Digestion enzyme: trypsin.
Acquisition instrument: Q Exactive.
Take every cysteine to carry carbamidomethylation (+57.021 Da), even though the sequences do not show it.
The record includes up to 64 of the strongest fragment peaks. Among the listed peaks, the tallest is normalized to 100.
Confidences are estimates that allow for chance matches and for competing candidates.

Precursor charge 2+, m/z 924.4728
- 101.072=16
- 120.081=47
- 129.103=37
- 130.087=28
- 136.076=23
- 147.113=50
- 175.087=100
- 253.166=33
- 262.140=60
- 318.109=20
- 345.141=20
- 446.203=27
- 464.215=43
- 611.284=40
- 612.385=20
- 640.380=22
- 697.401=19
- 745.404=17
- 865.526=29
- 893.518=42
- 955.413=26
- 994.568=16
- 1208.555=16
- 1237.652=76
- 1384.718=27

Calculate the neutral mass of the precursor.
That works out to 1846.931 Da: (m/z − 1.00728) × 2.

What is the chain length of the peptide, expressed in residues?
15 residues long.

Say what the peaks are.
1237.652 b11
262.140 y2
147.113 y1
120.081 imm(F)
464.215 y3
893.518 b8
611.284 y4
129.103 y1-H2O
253.166 b2-NH3
865.526 a8
130.087 y1-NH3
1384.718 b12
446.203 y3-H2O
955.413 y7
640.380 b5
345.141 int. TQD
318.109 int. W[Oxidation]D
612.385 a5
697.401 b6
1208.555 y10
101.072 imm(Q)
994.568 b9

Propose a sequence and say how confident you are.
LREQLGPVTQDFW[Oxidation]DK (prob. 90%)

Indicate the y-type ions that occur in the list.
y1, y2, y3, y4, y7 and y10.